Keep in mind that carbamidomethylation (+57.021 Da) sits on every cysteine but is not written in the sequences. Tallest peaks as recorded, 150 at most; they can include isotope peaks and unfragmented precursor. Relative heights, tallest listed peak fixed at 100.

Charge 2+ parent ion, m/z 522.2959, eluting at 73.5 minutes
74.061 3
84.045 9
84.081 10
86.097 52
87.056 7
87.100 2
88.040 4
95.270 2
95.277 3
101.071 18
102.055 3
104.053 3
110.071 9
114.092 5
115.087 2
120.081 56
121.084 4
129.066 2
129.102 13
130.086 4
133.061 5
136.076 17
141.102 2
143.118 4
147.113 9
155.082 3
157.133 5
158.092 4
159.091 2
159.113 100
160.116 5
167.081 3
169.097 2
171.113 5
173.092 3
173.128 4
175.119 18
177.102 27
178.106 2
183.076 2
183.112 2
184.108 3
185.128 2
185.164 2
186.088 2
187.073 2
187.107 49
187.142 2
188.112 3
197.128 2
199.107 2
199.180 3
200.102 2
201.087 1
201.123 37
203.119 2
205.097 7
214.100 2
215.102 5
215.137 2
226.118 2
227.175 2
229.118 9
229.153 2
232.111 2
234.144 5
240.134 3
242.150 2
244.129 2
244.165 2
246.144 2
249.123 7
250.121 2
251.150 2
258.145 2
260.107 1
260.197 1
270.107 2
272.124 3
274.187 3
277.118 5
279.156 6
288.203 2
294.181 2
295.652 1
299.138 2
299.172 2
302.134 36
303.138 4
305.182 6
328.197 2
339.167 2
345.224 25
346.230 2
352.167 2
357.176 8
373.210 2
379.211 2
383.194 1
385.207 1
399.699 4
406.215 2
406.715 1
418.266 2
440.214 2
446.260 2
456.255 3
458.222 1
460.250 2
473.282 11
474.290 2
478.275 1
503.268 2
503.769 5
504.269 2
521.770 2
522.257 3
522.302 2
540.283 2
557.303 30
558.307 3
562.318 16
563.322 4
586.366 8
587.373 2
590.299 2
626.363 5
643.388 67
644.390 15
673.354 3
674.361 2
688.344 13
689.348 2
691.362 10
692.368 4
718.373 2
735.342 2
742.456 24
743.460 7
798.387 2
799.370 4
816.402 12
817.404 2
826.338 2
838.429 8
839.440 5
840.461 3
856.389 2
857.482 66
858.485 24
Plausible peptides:
- SVDVGLQGLR [0.99]
Modified residues: none; Elemental formula: C44H78N14O15; Calculated mass: 1042.5771 Da; Bond coverage: 8 of 9; Protein's organism: Mus musculus; Precursor neutral mass: 1042.577 Da; Order not fixed by the main ion series: S1-V2
Interpreted peaks: 84.045: immonium Q-NH3, 86.097: immonium L/I, 87.100: immonium L/I iso1, 88.040: immonium D, 101.071: immonium Q, 143.118: internal GL-CO, 158.092: y1-NH3, 159.113: a2, 160.116: a2 iso1, 169.097: b2-H2O, 171.113: internal GL, 175.119: y1, 186.088: internal QG, 187.107: b2, 188.112: b2 iso1, 215.102: internal VD, 242.150: internal LQ, 272.124: internal DVG, 288.203: y2, 299.172: internal GLQ, 302.134: b3, 303.138: b3 iso1, 328.197: y3-NH3, 345.224: y3, 346.230: y3 iso1, 383.194: b4-H2O, 385.207: internal DVGL, 440.214: b5-H2O, 456.255: y4-NH3, 458.222: b5, 473.282: y4, 474.290: y4 iso1, 586.366: y5, 587.373: y5 iso1, 626.363: y6-NH3, 643.388: y6, 644.390: y6 iso1, 742.456: y7, 743.460: y7 iso1, 840.461: y8-NH3, 857.482: y8, 858.485: y8 iso1
Another precursor seems to contribute: GFFEGSIASK, 2+, precursor 521.76. Ions: 147.113: y1, 205.097: b2, 234.144: y2, 305.182: y3, 352.167: b3, 418.266: y4, 562.318: y6, 691.362: y7, 838.429: y8

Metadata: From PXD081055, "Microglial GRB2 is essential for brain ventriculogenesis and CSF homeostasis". Sample organism: Mus musculus. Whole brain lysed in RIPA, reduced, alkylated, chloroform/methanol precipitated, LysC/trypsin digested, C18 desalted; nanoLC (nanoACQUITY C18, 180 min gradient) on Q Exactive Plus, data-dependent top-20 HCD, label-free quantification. Recorded for this sample: material: whole brain; genotype: wild type (Grb2 fl/fl control). enzyme=trypsin. The mass spectrometer used was Q Exactive Plus, with HCD as the fragmentation method.